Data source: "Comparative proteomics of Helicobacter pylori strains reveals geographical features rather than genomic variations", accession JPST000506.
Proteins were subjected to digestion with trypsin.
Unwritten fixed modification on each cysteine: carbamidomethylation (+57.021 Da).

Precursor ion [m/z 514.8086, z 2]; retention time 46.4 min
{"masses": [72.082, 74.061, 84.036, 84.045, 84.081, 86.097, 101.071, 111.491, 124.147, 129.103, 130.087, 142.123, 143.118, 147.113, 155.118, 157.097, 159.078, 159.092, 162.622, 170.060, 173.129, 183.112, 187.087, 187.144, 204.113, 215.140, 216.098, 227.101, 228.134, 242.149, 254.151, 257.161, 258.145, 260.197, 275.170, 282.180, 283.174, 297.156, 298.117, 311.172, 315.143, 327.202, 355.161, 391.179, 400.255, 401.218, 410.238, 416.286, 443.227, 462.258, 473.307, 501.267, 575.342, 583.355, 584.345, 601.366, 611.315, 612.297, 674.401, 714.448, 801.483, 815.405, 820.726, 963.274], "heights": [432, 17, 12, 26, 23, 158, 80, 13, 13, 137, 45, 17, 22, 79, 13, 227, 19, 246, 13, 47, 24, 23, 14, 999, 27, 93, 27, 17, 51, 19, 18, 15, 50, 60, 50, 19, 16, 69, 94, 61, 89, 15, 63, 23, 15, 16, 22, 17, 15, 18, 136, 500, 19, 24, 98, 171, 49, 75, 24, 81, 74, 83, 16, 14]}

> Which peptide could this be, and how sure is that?
VGASIQGGVLK - near certain, 99%

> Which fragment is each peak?
147.113 -> y1; 260.197 -> y2; 416.286 -> y4; 473.307 -> y5; 601.366 -> y6; 714.448 -> y7; 801.483 -> y8; 157.097 -> b2; 228.134 -> b3; 130.087 -> y1-NH3; 584.345 -> y6-NH3; 297.156 -> b4-H2O; 410.238 -> b5-H2O; 129.103 -> a2; 216.098 -> int. GAS; 327.202 -> int. GGVL; 72.082 -> immonium V; 84.045 -> immonium Q-NH3; 84.081 -> immonium K-NH3; 86.097 -> immonium L/I; 101.071 -> immonium Q

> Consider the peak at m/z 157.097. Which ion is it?
The peak at m/z 157.097 is b2: the first 2 residues (VG), charge 1+.

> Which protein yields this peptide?
Chaperone protein DnaK (dnaK, P55994, Helicobacter pylori), residues 367 to 377.

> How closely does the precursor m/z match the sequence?
The theoretical value, m/z 514.8086, yields a relative error of +0.1 ppm.

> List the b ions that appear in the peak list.
b2 and b3.